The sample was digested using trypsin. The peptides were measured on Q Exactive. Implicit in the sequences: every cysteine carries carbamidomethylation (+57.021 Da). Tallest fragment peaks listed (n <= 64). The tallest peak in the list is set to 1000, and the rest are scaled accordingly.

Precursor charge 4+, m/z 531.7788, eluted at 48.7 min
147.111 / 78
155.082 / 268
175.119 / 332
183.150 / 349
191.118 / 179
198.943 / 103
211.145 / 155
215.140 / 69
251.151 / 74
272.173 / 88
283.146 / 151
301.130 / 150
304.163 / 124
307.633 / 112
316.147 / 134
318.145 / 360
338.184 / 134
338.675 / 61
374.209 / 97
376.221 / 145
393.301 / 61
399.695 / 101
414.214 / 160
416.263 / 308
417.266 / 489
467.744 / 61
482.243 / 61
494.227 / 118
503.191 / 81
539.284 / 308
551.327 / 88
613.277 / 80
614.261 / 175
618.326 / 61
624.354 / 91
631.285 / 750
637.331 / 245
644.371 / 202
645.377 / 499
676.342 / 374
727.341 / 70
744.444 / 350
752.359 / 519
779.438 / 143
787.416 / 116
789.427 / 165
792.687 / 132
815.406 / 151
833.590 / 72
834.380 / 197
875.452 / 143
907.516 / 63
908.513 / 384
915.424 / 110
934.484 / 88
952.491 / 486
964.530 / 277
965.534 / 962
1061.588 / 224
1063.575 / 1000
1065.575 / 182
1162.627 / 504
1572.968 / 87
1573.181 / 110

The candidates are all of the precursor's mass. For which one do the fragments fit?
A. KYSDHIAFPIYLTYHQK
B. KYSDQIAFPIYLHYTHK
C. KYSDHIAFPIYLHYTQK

KYSDHIAFPIYLHYTQK, choice C. Matched b and y ions per candidate: 11 for A, 2 for B and 13 for C.

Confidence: confident, 99%
Peak annotations: 147.111 y1+; 307.633 b5-NH3++; 316.147 b5++; 338.675 y5++; 374.209 int. PIY; 376.221 y3+; 399.695 b7-NH3++; 414.214 int. YLH; 467.744 y7-H2O++; 494.227 b4+; 503.191 int. YSDH; 539.284 y4+; 613.277 b5-H2O+; 614.261 b5-NH3+; 624.354 int. PIYLH; 631.285 b5+; 676.342 y5+; 727.341 b6-NH3+; 787.416 a7+; 789.427 y6+; 815.406 b7+; 934.484 y7-H2O+; 952.491 y7+; 1065.575 y8+; 1162.627 y9+